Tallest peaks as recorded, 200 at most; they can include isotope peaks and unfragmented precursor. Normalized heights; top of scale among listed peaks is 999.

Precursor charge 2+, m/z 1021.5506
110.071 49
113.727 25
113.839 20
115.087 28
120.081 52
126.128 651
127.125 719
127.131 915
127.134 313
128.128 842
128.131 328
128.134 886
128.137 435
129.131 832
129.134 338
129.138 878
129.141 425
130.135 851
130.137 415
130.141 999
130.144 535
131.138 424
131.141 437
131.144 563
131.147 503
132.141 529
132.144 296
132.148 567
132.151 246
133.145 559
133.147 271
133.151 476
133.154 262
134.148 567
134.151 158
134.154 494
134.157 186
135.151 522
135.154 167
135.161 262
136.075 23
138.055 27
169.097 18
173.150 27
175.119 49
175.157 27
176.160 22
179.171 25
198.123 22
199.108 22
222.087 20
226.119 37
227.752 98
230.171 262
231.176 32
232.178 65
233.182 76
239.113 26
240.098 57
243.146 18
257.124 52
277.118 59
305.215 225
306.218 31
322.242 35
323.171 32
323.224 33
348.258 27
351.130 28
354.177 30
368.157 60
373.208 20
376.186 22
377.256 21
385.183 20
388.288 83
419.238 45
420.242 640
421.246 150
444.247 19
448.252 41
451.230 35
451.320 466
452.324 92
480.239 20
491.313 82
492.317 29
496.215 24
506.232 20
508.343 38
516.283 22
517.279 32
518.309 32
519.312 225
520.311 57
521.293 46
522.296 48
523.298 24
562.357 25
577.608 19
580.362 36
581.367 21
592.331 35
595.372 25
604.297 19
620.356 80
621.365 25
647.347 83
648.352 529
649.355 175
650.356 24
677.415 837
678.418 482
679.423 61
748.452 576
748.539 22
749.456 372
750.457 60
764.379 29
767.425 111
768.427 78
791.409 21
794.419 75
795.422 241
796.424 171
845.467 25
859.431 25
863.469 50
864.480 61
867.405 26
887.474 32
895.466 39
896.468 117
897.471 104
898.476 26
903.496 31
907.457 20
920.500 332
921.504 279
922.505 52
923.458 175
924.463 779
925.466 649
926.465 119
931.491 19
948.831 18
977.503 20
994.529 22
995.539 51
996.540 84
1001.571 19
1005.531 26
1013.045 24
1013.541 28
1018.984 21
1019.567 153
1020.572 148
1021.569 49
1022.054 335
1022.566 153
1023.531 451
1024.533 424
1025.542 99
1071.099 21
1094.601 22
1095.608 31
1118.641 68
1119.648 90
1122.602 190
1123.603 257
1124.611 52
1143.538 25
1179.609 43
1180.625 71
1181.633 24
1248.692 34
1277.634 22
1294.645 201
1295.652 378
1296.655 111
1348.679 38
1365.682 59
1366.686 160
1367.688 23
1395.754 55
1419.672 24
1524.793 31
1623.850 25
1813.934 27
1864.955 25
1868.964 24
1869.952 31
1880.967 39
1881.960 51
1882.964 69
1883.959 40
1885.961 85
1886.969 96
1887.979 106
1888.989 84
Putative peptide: [TMTpro]-DVEFEVVGDAPEK[TMTpro]
P(correct): 99%
Mods: a TMTpro tag on the N-terminus and a TMTpro tag on K13
Precursor error: +0.1 ppm
Cleavages seen: 12 of 12
Organism: Homo sapiens
Measured neutral mass: 2041.087 Da
Order not shown by the fragments: none
Peak labels:
Imm-F	120.081
reporter	126.128
reporter	127.125
reporter	127.131
reporter	127.134
reporter	128.128
reporter	128.131
reporter	128.134
reporter	128.137
reporter	129.131
reporter	129.134
reporter	129.138
reporter	129.141
reporter	130.135
reporter	130.137
reporter	130.141
reporter	130.144
reporter	131.138
reporter	131.141
reporter	131.144
reporter	131.147
reporter	132.141
reporter	132.144
reporter	132.148
reporter	132.151
reporter	133.145
reporter	133.147
reporter	133.151
reporter	133.154
reporter	134.148
reporter	134.151
reporter	134.154
reporter	134.157
reporter	135.151
reporter	135.154
reporter	135.161
int(AP)	169.097
int(EF)	277.118
cleaved tag	305.215
cleaved tag M+1	306.218
int(VEF)	376.186
b1	420.242
b1 M+1	421.246
y1	451.320
y1 M+1	452.324
a2	491.313
a2 M+1	492.317
b2	519.312
b2 M+1	520.311
y2-18	562.357
y2	580.362
y2 M+1	581.367
a3	620.356
a3 M+1	621.365
b3	648.352
b3 M+1	649.355
b3 M+2	650.356
y3	677.415
y3 M+1	678.418
y3 M+2	679.423
y4	748.452
y4 M+1	749.456
y4 M+2	750.457
a4	767.425
a4 M+1	768.427
b4	795.422
b4 M+1	796.424
y5-18	845.467
y5	863.469
a5	896.468
a5 M+1	897.471
a5 M+2	898.476
y6	920.500
y6 M+1	921.504
y6 M+2	922.505
b5	924.463
b5 M+1	925.466
b5 M+2	926.465
a6	995.539
b6-18	1005.531
p-17^2+	1013.045
p-17^2+ M+1	1013.541
y7	1019.567
y7 M+1	1020.572
y7 M+2	1021.569
b6	1023.531
b6 M+1	1024.533
b6 M+2	1025.542
a7	1094.601
y8	1118.641
y8 M+1	1119.648
b7	1122.602
b7 M+1	1123.603
b7 M+2	1124.611
b8	1179.609
b9	1294.645
b10	1365.682

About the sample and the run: The biological source of the sample is Homo sapiens. Experimental condition: material: cells. Cleaved with trypsin. Fragmentation method: HCD.